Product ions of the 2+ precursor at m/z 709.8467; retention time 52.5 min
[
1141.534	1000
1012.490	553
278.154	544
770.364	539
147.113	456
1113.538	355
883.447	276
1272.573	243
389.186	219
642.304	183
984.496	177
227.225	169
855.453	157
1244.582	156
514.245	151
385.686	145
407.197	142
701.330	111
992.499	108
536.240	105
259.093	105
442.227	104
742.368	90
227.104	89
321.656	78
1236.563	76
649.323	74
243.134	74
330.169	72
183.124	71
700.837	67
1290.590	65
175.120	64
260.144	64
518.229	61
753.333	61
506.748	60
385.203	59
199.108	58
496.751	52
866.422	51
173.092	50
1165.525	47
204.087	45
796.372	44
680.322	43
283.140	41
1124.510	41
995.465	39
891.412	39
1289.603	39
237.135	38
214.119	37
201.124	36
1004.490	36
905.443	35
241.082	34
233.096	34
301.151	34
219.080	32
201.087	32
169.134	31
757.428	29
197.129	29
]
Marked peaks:
mz,ion
147.113,y1
278.154,y2
407.197,y3
536.240,y4
649.323,y5
905.443,y7
1165.525,y9
1236.563,y10
183.124,b1
385.203,b3
514.245,b4
642.304,b5
321.656,b5²⁺
770.364,b6
385.686,b6²⁺
883.447,b7
442.227,b7²⁺
1012.490,b8
506.748,b8²⁺
1141.534,b9
1272.573,b10
260.144,y2-H2O
389.186,y3-H2O
518.229,y4-H2O
237.135,b2-NH3
753.333,b6-NH3
866.422,b7-NH3
995.465,b8-NH3
1124.510,b9-NH3
742.368,a6
855.453,a7
984.496,a8
1113.538,a9
1244.582,a10
700.837,prec-H2O²⁺
701.330,prec-NH3²⁺
241.082,internal-EE-H2O
243.134,internal-LE
259.093,internal-EE
Peptide call: (+26)-RAMEQQLEEMK
Confidence: favoured, 80%

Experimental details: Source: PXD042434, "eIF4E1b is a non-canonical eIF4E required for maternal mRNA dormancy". The sample was obtained from Danio rerio. The study asks how the germline-specific cap-binding protein eIF4E1b stores and represses maternal mRNAs in zebrafish. Interaction partners were identified by anti-GFP immunoprecipitation with mass spectrometry from oocytes and embryos expressing GFP-tagged eIF4E1b or eIF4E1c, with wild-type lysates as bead controls. TMT proteomics of embryo stages and proteomics of mutant gonads were also performed. The peptides result from digestion with trypsin. Fragmentation | HCD.